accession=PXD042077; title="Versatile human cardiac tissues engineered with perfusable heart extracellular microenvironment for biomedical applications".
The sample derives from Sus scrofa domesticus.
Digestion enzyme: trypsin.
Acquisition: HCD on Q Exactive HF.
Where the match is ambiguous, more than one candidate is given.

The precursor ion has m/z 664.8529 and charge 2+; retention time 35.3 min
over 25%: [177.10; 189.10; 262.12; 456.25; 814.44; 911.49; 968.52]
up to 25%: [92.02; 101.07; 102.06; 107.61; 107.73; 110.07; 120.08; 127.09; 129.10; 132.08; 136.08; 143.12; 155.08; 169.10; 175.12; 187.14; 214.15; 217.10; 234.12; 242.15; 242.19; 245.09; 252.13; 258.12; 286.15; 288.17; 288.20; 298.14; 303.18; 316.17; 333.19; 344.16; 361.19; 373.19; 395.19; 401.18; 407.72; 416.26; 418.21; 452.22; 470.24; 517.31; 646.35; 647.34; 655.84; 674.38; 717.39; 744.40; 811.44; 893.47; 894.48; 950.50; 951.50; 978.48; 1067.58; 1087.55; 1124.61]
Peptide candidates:
- (+57.02)-FGVGPPAETIQR - highly likely
Mods: carbamidomethylation on the N-terminus
Mass error: +2.1 ppm
Bond coverage: 11 of 11
Marked peaks: 101.07 = Q immonium | 102.06 = E immonium | 120.08 = F immonium | 127.09 = int. GP-CO | 155.08 = int. GP | 169.10 = int. PA | 175.12 = y1 | 177.10 = a1 | 214.15 = int. IQ-CO | 234.12 = a2 | 242.15 = int. IQ | 252.13 = int. GPP | 262.12 = b2 | 286.15 = y2-NH3 | 298.14 = int. PAE | 303.18 = y2 | 333.19 = a3 | 361.19 = b3 | 395.19 = int. PPAE | 407.72 = y7^2 | 416.26 = y3 | 418.21 = b4 | 456.25 = y8^2 | 517.31 = y4 | 646.35 = y5 | 655.84 = precursor-H2O^2 | 717.39 = y6 | 814.44 = y7 | 894.48 = y8-NH3 | 911.49 = y8 | 950.50 = y9-H2O | 968.52 = y9 | 1067.58 = y10 | 1124.61 = y11